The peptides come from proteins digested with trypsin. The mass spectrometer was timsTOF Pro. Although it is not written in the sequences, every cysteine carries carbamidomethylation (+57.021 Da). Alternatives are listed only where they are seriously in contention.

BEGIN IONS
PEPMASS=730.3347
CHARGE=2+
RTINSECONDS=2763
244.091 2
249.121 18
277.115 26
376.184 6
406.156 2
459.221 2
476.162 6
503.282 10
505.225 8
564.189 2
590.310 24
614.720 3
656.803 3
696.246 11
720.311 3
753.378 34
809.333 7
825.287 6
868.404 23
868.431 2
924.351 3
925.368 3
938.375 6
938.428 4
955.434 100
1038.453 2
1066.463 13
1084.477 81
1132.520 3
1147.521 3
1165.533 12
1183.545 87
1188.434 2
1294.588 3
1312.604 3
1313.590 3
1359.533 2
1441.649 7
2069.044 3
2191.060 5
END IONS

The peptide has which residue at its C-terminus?
Lysine [K].

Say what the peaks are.
244.091 = int(DQ), 249.121 = a2, 277.115 = b2, 376.184 = b3, 503.282 = y4, 505.225 = b4, 590.310 = y5, 656.803 = y11²⁺, 753.378 = y6, 868.404 = y7, 955.434 = y8, 1066.463 = y9-H2O, 1084.477 = y9, 1165.533 = y10-H2O, 1183.545 = y10, 1294.588 = y11-H2O, 1312.604 = y11

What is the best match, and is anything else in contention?
FEVESDYSDQIK
How sure: 99%